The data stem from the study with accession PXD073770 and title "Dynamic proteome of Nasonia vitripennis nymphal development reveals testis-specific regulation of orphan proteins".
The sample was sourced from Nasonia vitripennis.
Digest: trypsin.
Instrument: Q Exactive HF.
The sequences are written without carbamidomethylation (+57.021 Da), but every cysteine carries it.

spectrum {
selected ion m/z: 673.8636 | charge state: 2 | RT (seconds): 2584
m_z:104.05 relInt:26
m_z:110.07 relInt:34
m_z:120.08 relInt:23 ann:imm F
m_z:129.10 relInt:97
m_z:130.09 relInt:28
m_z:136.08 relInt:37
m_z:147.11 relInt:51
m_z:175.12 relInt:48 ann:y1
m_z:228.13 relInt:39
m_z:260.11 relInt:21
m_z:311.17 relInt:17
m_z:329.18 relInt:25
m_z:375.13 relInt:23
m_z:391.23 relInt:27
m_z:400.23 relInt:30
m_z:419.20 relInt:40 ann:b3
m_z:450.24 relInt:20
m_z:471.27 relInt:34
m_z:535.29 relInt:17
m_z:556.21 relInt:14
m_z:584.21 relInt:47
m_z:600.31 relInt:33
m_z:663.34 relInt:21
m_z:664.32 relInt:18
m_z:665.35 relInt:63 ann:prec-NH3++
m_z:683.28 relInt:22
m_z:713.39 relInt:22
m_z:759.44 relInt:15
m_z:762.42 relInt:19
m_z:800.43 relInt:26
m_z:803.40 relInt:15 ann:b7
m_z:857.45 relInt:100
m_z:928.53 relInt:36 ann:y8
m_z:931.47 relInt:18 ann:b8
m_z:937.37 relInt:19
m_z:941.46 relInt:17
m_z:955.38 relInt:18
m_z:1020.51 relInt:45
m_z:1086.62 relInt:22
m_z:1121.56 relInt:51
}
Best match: RFDAIAEQIQR
Certainty: fairly confident, 90%
Next best: none found
Mods: none
Molecular formula: C58H95N19O18
Calculated monoisotopic mass: 1345.7102 Da
Intensity explained: 19%
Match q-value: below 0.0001
Looks chimeric with: INTYGSLEAPGAR (2+, m/z 674.85): 228.13 [b2], 329.18 [b3], 400.23 [y4], 471.27 [y5], 600.31 [y6], 713.39 [y7], 800.43 [y8], 857.45 [y9], 1020.51 [y10], 1121.56 [y11]